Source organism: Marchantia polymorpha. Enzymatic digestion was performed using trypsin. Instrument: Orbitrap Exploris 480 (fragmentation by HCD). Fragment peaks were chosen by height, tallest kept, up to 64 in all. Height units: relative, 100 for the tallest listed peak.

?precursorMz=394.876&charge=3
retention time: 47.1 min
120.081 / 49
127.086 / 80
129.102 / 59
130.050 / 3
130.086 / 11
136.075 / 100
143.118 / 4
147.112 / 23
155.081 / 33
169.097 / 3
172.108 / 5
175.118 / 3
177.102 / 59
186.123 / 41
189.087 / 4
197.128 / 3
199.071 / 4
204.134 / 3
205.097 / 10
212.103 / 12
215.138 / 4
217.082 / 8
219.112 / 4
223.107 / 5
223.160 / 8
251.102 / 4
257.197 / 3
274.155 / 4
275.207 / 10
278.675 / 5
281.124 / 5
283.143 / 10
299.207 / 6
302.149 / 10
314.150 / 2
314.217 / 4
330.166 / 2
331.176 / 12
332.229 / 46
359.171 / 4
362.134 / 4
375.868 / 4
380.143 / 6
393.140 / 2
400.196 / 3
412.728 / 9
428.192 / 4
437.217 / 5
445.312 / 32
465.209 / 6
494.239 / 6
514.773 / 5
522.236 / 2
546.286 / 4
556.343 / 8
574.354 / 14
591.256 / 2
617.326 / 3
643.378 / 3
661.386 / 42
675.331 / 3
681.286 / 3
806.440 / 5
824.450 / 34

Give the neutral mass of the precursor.
Taking the proton mass 1.00728 off the m/z and then multiplying by 3 gives 1181.606 Da.

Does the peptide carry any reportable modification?
No, none to report.

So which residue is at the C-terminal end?
Lysine, i.e. K.

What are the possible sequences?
{"GPGFYSEIGKK": "firm"}

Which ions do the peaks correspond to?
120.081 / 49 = immonium F
127.086 / 80 = a2
129.102 / 59 = y1-H2O
130.050 / 3 = unknown
130.086 / 11 = y1-NH3
136.075 / 100 = immonium Y
143.118 / 4 = unknown
147.112 / 23 = y1
155.081 / 33 = b2
169.097 / 3 = unknown
172.108 / 5 = unknown
175.118 / 3 = unknown
177.102 / 59 = internal GF-CO
186.123 / 41 = internal GK
189.087 / 4 = internal SE-CO
197.128 / 3 = unknown
199.071 / 4 = internal SE-H2O
204.134 / 3 = unknown
205.097 / 10 = internal GF
212.103 / 12 = b3
215.138 / 4 = unknown
217.082 / 8 = internal SE
219.112 / 4 = unknown
223.107 / 5 = internal YS-CO
223.160 / 8 = y4++
251.102 / 4 = internal YS
257.197 / 3 = y2-H2O
274.155 / 4 = unknown
275.207 / 10 = y2
278.675 / 5 = y5-H2O++
281.124 / 5 = unknown
283.143 / 10 = unknown
299.207 / 6 = internal IGK
302.149 / 10 = internal PGF
314.150 / 2 = unknown
314.217 / 4 = y3-H2O
330.166 / 2 = internal SEI
331.176 / 12 = a4
332.229 / 46 = y3
359.171 / 4 = b4
362.134 / 4 = internal YSE-H2O
375.868 / 4 = y10+++
380.143 / 6 = internal YSE
393.140 / 2 = unknown
400.196 / 3 = unknown
412.728 / 9 = y7++
428.192 / 4 = unknown
437.217 / 5 = unknown
445.312 / 32 = y4
465.209 / 6 = internal PGFY
494.239 / 6 = a5
514.773 / 5 = y9++
522.236 / 2 = b5
546.286 / 4 = unknown
556.343 / 8 = y5-H2O
574.354 / 14 = y5
591.256 / 2 = b6-H2O
617.326 / 3 = unknown
643.378 / 3 = y6-H2O
661.386 / 42 = y6
675.331 / 3 = unknown
681.286 / 3 = internal PGFYSE
806.440 / 5 = y7-H2O
824.450 / 34 = y7